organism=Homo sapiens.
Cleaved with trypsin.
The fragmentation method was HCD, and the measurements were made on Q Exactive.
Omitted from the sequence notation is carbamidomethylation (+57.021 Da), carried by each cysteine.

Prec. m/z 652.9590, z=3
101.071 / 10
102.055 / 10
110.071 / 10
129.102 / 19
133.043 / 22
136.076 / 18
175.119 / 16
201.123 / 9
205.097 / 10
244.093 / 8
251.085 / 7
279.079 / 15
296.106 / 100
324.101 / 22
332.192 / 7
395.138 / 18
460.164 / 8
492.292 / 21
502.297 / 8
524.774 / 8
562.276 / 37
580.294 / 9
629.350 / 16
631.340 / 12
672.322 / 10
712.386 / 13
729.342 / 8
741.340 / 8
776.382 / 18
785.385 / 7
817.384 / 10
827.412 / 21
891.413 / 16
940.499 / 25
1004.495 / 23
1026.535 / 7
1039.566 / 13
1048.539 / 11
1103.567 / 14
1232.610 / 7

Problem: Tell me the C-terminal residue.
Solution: It is arginine (R).

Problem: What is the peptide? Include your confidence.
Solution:
#1 CYASDQEVLDM(+15.99)HGFLR	0.99

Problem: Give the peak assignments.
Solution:
ion	m/z
imm(Q)	101.07
imm(E)	102.06
imm(H)	110.07
a1	133.04
imm(Y)	136.08
y1	175.12
int GF	205.10
int DQ	244.09
a2	296.11
b2	324.10
b3	395.14
int SDQE	460.16
y4	492.29
y5	629.35
y11-NH3²⁺	672.32
y6-CH4SO	712.39
y12-H2O²⁺	729.34
y6	776.38
y14-CH4SO²⁺	785.39
y14²⁺	817.38
y7-CH4SO	827.41
y7	891.41
y8-CH4SO	940.50
y8	1004.50
y9-CH4SO	1039.57
y9	1103.57
y10	1232.61

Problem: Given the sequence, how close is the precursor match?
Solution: Against the calculated m/z of 652.9575, the error is +2.3 ppm.

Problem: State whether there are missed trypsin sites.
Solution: Zero.